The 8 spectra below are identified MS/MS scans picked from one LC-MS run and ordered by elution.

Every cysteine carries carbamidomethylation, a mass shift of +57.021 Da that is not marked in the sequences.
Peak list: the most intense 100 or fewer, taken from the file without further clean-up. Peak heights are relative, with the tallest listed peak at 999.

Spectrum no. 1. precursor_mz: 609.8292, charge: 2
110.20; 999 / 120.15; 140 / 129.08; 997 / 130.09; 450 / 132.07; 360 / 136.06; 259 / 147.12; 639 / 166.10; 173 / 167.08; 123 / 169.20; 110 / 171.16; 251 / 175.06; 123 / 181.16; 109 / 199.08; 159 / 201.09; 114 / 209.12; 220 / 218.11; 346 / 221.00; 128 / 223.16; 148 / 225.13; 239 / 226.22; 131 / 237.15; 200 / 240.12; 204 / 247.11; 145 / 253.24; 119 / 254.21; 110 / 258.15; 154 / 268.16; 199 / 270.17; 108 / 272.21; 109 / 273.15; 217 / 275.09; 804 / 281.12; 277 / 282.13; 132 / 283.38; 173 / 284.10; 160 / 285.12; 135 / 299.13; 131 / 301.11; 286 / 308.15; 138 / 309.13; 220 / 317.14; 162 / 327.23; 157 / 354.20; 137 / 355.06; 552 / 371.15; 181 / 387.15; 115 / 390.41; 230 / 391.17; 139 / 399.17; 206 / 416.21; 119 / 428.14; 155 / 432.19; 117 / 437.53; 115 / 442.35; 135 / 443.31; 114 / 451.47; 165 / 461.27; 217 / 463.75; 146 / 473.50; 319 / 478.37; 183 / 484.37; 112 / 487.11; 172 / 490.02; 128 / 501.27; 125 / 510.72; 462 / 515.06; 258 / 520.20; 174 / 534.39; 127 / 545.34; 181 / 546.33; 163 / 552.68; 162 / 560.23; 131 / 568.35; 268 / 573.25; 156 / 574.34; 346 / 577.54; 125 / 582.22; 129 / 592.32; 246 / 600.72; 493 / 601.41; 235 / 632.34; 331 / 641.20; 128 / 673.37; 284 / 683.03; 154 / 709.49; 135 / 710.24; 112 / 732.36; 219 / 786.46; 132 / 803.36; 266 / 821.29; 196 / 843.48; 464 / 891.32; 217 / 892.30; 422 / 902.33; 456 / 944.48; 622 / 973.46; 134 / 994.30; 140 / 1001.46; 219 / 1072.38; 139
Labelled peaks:
y1 +K: 147.12
y4 +ADK: 461.27
y5 +I: 574.34
y6 +V: 673.37
y7 +L: 786.46
y8 +G: 843.48
y9 +T: 944.48
y1-H2O: 129.08
a2: 247.11
y2-NH3 or b2-NH3: 258.15
b2 or y2: 275.09
precursor-H2O²⁺: 600.72
Candidate sequences:
1. NCTGLVIADKK: 0.99

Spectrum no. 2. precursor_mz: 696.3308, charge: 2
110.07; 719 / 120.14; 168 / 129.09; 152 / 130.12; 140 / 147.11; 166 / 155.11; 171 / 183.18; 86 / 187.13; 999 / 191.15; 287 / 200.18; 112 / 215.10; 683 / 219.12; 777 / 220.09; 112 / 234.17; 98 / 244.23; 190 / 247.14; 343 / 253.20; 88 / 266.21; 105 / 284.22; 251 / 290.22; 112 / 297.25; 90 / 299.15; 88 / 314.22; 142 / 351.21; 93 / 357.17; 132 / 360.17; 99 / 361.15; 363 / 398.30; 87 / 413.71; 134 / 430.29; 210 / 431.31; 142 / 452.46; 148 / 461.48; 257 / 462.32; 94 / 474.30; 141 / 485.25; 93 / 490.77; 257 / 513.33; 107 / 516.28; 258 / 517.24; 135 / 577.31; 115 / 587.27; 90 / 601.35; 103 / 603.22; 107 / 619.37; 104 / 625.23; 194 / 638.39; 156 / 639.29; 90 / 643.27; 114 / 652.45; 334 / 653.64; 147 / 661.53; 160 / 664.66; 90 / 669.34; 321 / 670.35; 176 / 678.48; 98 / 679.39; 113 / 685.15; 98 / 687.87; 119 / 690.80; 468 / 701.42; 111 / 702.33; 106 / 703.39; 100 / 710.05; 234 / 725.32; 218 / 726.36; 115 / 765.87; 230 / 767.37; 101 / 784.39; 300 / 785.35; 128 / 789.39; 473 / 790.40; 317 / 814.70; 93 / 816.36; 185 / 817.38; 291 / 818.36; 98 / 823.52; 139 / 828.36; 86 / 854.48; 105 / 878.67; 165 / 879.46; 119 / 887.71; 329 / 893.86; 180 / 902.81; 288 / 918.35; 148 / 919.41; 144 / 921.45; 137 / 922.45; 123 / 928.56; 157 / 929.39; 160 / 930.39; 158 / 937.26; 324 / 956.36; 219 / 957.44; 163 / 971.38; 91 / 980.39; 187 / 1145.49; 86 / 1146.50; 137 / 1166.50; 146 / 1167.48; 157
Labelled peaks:
y1 +K: 147.11
y2 +S: 234.17
y4 +PV: 430.29
y5 +M(ox): 577.31
y7 +PD: 789.39
y8 +E: 918.35
y10 +NL: 1145.49
b2 +M(ox)V: 247.14
b3 +N: 361.15
b4 +L: 474.30
b5 +E: 603.22
y1-H2O: 129.09
a1: 120.14
a2: 219.12
Candidate sequences:
1. M(ox)VNLEPDM(ox)PVSK: 0.99

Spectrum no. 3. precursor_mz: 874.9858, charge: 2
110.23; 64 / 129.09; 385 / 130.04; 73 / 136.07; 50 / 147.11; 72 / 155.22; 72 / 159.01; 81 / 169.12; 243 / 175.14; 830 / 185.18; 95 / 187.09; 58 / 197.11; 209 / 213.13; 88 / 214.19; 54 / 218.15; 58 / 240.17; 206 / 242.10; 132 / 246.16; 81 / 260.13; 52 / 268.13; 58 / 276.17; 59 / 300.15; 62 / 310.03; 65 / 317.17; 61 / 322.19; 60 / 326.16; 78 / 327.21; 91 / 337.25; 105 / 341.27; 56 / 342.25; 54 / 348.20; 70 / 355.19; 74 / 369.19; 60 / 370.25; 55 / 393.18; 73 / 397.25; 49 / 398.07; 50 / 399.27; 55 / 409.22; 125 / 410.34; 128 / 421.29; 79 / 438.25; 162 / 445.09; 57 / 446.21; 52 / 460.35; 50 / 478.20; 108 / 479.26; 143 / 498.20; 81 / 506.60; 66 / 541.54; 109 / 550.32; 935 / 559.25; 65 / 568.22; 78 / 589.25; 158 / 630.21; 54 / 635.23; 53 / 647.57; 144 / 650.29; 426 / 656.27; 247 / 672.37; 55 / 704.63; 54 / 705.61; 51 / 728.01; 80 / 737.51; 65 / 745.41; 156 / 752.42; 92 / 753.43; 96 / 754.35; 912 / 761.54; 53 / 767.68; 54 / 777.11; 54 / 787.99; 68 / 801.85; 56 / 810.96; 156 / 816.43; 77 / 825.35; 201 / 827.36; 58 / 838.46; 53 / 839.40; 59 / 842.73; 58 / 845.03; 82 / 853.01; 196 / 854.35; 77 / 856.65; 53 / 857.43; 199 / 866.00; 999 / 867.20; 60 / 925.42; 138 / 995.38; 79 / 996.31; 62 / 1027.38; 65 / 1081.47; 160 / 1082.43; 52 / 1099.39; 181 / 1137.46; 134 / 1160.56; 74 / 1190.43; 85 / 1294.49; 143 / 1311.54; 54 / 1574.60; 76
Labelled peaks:
y1 +R: 175.14
y5: 589.25
y6 +R: 745.41
y10: 1099.39
y10²⁺: 550.32
y12 +PD: 1311.54
y12²⁺: 656.27
y14²⁺ +PV: 754.35
y15²⁺ +L: 810.96
b2 +KL: 242.10
b4 +PV: 438.25
b6 +PD: 650.29
b7 +S: 737.51
b11: 1160.56
y9-NH3: 995.38
y10-H2O: 1081.47
b3-NH3: 322.19
b4-NH3: 421.29
b8-H2O: 816.43
a4: 410.34
precursor-H2O²⁺: 866.00
y9-NH3 M+1: 996.31
Candidate sequences:
1. KLPVPDSPGLRPTTDR: 0.99

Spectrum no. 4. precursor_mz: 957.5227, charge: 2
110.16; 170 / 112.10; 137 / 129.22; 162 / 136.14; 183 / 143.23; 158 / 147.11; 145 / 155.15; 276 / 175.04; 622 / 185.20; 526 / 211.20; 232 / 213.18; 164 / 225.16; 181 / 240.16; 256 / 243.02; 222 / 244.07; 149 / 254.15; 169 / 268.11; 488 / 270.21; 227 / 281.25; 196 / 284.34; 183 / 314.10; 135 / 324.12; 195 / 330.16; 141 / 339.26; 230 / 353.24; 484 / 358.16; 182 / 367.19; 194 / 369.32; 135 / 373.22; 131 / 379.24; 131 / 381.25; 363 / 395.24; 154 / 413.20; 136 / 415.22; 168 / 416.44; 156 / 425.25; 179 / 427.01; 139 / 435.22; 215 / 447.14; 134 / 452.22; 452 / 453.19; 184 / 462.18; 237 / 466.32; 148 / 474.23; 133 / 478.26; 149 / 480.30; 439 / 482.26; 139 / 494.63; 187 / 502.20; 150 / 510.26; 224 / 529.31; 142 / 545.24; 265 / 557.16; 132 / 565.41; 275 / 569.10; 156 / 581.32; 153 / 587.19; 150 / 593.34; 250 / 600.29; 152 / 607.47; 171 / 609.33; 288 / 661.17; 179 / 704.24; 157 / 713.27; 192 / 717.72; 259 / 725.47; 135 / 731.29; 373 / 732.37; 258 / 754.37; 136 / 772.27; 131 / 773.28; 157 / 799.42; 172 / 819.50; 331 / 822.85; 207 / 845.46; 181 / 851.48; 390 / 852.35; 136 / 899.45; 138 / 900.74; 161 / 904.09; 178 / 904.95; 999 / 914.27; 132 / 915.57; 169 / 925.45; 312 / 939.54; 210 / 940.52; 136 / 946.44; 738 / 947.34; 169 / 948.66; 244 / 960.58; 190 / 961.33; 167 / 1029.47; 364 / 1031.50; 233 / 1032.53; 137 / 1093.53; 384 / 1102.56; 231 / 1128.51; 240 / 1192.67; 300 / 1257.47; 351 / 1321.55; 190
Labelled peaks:
y1 +R: 175.04
y4 +ELK: 545.24
y6 +GE: 731.29
y9 +GSA: 946.44
y10 +M(ox): 1093.53
y11 +V: 1192.67
y12 +E: 1321.55
y15²⁺ +PLI: 822.85
y16²⁺ +G: 851.48
b2 +LV: 213.18
b3 +G: 270.21
b4 +P: 367.19
b5 +L: 480.30
b6 +I: 593.34
b5-H2O: 462.18
a2: 185.20
a4: 339.26
a5: 452.22
a6: 565.41
precursor-H2O²⁺: 948.66
y9 M+1: 947.34
Candidate sequences:
1. LVGPLIEVM(ox)GSAGEELKR: 0.99

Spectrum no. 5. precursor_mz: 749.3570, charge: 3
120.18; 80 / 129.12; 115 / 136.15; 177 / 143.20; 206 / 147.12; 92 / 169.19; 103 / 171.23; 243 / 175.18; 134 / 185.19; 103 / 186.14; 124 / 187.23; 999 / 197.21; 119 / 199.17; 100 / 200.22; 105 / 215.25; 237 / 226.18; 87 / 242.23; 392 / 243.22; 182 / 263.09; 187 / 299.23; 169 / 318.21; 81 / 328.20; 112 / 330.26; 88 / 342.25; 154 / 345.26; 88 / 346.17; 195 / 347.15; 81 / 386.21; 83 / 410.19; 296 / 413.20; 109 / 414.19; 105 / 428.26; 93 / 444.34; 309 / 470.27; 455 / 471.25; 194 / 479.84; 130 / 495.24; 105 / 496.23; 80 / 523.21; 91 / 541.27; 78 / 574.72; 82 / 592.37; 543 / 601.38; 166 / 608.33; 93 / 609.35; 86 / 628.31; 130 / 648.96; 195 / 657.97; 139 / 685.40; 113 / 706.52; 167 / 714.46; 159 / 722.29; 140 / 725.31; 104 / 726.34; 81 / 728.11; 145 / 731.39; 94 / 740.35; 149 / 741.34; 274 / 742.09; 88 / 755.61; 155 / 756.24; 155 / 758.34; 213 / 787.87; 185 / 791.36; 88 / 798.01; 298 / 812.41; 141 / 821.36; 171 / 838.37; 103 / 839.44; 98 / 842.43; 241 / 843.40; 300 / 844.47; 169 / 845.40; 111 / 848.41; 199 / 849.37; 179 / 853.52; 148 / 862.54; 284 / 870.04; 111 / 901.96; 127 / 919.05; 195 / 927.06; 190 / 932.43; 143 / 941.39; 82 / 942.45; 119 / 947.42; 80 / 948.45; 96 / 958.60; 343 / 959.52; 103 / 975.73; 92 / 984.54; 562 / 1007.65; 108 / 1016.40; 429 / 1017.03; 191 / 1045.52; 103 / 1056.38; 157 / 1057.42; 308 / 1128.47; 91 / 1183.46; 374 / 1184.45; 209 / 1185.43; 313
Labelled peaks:
y1 +R: 175.18
y4 +LGV: 444.34
y6 +FD: 706.52
y7 +D: 821.36
y10 +PQH: 1183.46
y10²⁺: 592.37
y11²⁺ +L: 648.96
y13²⁺ +GQ: 741.34
y14²⁺ +L: 798.01
y15²⁺ +E: 862.54
y16²⁺ +I: 919.05
b2 +M(ox)D: 263.09
b3 +M(ox): 410.19
b4 +I: 523.21
b15²⁺: 901.96
y5-H2O: 541.27
b8-H2O: 932.43
y8 or b16²⁺: 958.60
imm(F): 120.18
y10 M+1: 1184.45
Candidate sequences:
1. M(ox)DM(ox)IELGQLPQHDFDLGVR: 0.99

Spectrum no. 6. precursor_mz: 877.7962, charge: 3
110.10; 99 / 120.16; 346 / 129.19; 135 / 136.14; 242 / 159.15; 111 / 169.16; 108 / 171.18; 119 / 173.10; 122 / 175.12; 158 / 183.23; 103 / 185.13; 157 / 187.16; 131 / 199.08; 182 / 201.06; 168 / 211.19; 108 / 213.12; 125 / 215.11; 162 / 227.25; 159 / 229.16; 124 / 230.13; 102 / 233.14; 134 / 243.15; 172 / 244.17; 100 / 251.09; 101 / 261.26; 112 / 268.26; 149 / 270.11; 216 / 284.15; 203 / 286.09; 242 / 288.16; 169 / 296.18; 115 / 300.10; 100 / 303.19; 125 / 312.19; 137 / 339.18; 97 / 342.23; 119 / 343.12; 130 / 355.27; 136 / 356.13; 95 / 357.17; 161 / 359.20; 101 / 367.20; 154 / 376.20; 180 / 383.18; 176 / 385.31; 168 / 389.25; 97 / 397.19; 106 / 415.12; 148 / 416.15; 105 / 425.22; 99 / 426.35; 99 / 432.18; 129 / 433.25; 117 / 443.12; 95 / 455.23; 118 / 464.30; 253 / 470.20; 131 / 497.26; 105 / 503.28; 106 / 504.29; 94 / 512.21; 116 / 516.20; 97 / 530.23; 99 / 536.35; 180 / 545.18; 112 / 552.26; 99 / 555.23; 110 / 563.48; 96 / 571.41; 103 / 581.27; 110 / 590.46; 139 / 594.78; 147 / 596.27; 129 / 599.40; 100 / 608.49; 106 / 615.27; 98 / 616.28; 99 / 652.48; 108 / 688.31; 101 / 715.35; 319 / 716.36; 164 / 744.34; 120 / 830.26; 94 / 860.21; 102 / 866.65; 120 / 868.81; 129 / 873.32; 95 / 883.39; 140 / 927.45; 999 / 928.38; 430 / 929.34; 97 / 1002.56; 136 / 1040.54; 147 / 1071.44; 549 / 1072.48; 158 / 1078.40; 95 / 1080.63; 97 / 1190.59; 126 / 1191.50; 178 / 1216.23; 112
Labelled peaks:
y1 +R: 175.12
y3 +GA: 303.19
y4 +E: 432.18
y5 +I: 545.18
y7 +GL: 715.35
y9 +PD: 927.45
y10 +I: 1040.54
b3 +LFD: 376.20
b11: 1078.40
b12 +L: 1191.50
y3-NH3: 286.09
y4-NH3: 415.12
b2-H2O: 243.15
a2: 233.14
imm(F): 120.16
y7 M+1: 716.36
y9 M+1: 928.38
Candidate sequences:
1. LFDLSLGGM(ox)GALLESAIPDGLIEGAR: 0.98

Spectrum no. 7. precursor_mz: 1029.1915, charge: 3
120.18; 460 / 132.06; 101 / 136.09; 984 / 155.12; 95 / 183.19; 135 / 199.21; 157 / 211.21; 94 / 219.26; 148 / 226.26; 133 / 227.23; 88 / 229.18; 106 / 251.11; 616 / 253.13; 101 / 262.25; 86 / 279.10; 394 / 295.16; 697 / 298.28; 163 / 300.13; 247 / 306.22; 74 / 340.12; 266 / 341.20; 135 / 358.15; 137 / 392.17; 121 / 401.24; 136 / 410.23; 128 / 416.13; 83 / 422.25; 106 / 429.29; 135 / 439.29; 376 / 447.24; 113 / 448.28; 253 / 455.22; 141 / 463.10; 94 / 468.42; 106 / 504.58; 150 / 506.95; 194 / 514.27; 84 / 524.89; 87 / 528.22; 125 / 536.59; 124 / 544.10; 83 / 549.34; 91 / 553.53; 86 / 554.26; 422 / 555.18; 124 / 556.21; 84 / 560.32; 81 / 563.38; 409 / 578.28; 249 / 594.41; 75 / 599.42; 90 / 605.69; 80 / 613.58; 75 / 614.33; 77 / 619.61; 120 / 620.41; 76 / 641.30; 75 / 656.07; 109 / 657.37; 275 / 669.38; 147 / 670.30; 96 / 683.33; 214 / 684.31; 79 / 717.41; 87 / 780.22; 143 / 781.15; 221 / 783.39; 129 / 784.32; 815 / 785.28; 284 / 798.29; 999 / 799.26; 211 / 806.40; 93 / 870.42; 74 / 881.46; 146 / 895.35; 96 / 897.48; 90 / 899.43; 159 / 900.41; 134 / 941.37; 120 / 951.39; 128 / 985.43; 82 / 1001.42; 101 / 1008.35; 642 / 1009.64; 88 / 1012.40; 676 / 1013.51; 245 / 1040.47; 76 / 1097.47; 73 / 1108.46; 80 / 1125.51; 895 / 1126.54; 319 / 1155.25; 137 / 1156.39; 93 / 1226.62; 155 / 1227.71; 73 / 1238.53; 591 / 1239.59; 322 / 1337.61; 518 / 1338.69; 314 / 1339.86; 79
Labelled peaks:
y1 +I: 132.06
y2 +Y: 295.16
y3 +D: 410.23
y5 +AI: 594.41
y8 +PLF: 951.39
b3 +ILA: 298.28
b7: 784.32
b8 +P: 881.46
b9 +M: 1012.40
b9²⁺: 506.95
b10 +L: 1125.51
b10²⁺: 563.38
b11 +L: 1238.53
b12 +V: 1337.61
b5-H2O: 514.27
b19-H2O²⁺: 1001.42
a6: 641.30
a10: 1097.47
b6 or b12²⁺: 669.38
imm(F): 120.18
imm(Y): 136.09
b7 M+1: 785.28
b9 M+1: 1013.51
b10 M+1: 1126.54
b11 M+1: 1239.59
Candidate sequences:
1. ILAAYHDPMLLVPGANVDEDPLFAIDYI: 0.99

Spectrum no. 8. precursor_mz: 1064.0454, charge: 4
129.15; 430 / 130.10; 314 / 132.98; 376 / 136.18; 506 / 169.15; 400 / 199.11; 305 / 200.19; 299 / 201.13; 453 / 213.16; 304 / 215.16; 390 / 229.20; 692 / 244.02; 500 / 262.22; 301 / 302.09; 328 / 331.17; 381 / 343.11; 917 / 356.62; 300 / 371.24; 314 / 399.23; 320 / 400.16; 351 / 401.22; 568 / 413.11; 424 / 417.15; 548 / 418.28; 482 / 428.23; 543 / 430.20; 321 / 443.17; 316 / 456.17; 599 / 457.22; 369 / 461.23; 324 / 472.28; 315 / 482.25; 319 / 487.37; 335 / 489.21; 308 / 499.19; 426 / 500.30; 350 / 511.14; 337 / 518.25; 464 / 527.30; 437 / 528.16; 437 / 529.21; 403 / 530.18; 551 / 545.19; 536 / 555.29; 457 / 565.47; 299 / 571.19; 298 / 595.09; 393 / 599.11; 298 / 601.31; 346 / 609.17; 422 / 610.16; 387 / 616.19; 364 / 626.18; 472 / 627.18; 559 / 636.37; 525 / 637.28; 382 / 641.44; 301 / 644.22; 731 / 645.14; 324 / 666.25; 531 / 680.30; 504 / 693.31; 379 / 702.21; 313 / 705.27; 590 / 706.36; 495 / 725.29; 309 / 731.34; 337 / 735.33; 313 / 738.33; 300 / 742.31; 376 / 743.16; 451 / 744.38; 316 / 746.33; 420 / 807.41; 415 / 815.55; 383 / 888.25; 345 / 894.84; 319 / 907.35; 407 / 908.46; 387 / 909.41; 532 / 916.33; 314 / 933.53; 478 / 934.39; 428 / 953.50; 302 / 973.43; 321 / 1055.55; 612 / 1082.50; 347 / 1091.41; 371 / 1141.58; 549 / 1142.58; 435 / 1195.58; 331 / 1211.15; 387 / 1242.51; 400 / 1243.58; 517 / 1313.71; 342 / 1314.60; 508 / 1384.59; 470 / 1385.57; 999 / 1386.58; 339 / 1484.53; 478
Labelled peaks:
y4: 417.15
y5 +I: 530.18
y6 +Y: 693.31
y8 +M(ox)L: 953.50
y9 +E: 1082.50
y10 +L: 1195.58
b3 +DLN: 343.11
b4 +I: 456.17
b5 +V: 555.29
b9: 973.43
a2: 201.13
Candidate sequences:
1. DLNIVGM(ox)DVVEVAPAYDQSEITALAAATLALEM(ox)LYIQAAK: 0.90

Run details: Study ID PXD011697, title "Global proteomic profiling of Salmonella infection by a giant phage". Source species: Salmonella phage SPN3US. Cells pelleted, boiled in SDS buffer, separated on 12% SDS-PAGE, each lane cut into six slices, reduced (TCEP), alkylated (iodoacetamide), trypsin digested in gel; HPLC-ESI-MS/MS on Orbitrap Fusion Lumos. Conditions of this sample: material: cells; medium: M9CA medium with glucose. Digested with trypsin. Spectra were acquired on Orbitrap Fusion Lumos. Fragment masses are of low resolution, good to about 0.5 m/z.